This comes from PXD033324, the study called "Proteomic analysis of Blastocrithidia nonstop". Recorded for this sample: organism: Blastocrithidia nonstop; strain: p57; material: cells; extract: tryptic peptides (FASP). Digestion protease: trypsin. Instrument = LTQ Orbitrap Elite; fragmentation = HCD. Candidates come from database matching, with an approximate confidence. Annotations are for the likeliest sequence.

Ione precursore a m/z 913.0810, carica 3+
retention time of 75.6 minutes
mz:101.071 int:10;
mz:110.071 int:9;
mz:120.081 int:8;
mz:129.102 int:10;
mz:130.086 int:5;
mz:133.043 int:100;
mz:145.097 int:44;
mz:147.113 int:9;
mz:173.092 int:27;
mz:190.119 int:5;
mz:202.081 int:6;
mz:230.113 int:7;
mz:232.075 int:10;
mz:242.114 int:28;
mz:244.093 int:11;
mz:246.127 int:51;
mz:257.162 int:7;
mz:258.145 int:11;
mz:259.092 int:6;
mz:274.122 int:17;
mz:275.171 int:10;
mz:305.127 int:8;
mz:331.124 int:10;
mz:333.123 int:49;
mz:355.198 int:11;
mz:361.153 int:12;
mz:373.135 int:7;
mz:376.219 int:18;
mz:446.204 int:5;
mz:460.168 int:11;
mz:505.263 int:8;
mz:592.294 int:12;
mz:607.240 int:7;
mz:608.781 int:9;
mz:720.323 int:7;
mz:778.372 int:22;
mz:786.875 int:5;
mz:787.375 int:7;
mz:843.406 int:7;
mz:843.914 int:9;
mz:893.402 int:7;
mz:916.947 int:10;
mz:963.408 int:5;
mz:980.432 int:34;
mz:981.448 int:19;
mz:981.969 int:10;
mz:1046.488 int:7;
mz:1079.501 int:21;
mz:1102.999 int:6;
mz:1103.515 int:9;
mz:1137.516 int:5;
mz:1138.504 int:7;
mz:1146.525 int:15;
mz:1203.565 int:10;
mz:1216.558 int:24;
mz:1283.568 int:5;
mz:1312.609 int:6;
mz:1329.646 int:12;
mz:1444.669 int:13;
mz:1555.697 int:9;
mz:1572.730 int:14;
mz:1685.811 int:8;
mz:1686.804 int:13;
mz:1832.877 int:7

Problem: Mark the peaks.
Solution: Q immonium = 101.071, H immonium = 110.071, F immonium = 120.081, y1-H2O = 129.102, y1-NH3 = 130.086, C(cam) immonium = 133.043, a2 = 145.097, y1 = 147.113, b2 = 173.092, internal SN = 202.081, internal TQ = 230.113, internal AC(+57.02) = 232.075, internal NE = 244.093, internal C(+57.02)L-CO = 246.127, y2-H2O = 257.162, y2-NH3 = 258.145, internal EE = 259.092, internal C(+57.02)L = 274.122, y2 = 275.171, a3 = 305.127, internal SNE = 331.124, b3 = 333.123, internal C(+57.02)LS = 361.153, internal NEE = 373.135, y3 = 376.219, b4 = 446.204, internal SNEE = 460.168, y4 = 505.263, y5 = 592.294, y10++ = 608.781, y6 = 778.372, y13++ = 786.875, y13++ 13C = 787.375, y14++ = 843.406, y14++ 13C = 843.914, y7 = 893.402, y15++ = 916.947, y8-NH3 = 963.408, y8 = 980.432, y9 = 1079.501, y18++ = 1102.999, y19-H2O++ = 1137.516, y19++ = 1146.525, y10 = 1216.558, y11-NH3 = 1312.609, y11 = 1329.646, y12 = 1444.669, y13-NH3 = 1555.697, y13 = 1572.730, y14 = 1685.811, y14 13C = 1686.804, y15 = 1832.877

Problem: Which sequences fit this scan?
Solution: TAC(+57.02)LSNEEFIQDLHVSDWSETQK, near certain

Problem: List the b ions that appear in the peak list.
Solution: b2, b3 and b4.

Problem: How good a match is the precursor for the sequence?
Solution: The error is -4.6 ppm relative to the theoretical m/z of 913.0852.

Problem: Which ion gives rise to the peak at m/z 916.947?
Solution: Assignment for m/z 916.947: y15++, i.e. the last 15 residues (FIQDLHVSDWSETQK), charge 2+.

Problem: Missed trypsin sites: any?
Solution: No missed sites.